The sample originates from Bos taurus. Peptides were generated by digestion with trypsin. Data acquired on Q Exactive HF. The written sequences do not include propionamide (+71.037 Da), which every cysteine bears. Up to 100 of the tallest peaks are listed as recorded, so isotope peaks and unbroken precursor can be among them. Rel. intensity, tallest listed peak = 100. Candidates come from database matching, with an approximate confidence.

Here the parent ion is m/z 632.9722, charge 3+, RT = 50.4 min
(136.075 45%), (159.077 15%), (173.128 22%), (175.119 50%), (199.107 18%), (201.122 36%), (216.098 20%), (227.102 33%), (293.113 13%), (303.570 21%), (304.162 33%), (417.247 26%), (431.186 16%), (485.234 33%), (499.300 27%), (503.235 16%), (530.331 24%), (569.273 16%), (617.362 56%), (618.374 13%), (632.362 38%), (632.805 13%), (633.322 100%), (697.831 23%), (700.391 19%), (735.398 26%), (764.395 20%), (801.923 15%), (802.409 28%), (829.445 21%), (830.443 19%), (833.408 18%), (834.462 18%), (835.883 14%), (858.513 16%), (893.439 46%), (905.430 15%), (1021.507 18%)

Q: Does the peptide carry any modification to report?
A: Reportable modification: yes; oxidation on M11.

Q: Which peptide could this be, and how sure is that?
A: LSNTSPEFQEM(ox)SLLER
Reliability: very strong

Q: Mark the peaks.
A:
y5+: 617.362
y1+: 175.119
y7+: 893.439
b2+: 201.122
b5-H2O+: 485.234
y2+: 304.162
internal PE: 227.102
y3+: 417.247
y4+: 530.331
y11++: 697.831
a2+: 173.128
y7-CH4SO+: 829.445
y6+: 764.395
internal NT: 216.098
y7-CH4SO+ isotope: 830.443
y8+: 1021.507
internal PE-CO: 199.107

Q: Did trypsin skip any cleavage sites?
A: Missed cleavages: none.

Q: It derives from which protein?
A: Phosphatidylinositol-3-phosphatase SAC1 (SACM1L, A6QL88), residues 146 to 161.

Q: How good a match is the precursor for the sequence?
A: Calculated m/z: 632.9718; error: +0.7 ppm.